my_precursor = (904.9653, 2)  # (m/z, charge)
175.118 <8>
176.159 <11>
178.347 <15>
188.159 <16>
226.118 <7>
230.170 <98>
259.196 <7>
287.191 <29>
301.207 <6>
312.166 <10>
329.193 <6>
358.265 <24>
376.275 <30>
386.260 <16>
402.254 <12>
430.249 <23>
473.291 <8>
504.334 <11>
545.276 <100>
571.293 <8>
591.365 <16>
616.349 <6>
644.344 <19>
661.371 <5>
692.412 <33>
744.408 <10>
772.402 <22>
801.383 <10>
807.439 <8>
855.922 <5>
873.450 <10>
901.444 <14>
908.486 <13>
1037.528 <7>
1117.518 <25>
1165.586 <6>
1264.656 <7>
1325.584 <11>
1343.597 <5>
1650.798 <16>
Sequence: (tmt)-AEDVQETDTSQK(tmt) - very high
Molecular formula: C69[13C]8H127N17[15N]2O30
Precursor mass error: -2.5 ppm
Intensity explained: 72%
Bonds covered: 11 of 11
Stretches of unproven order: none
Peak annotations:
230.17	intact tag
301.21	b1
358.27	y1-H2O
376.28	y1
402.25	a2
430.25	b2
504.33	y2
545.28	b3
591.37	y3
616.35	a4
644.34	b4
692.41	y4
744.41	a5
772.40	b5
807.44	y5
873.45	a6
901.44	b6
908.49	y6
1037.53	y7
1117.52	b8
1165.59	y8
1264.66	y9

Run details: Species listed for the study: Homo sapiens and Mus musculus. Conditions of this sample: material: patient-derived xenograft tumor; clinical group: ER-positive breast cancer; fraction: 04. Digestion was done with trypsin. Spectra were acquired by HCD fragmentation; the instrument was LTQ Orbitrap.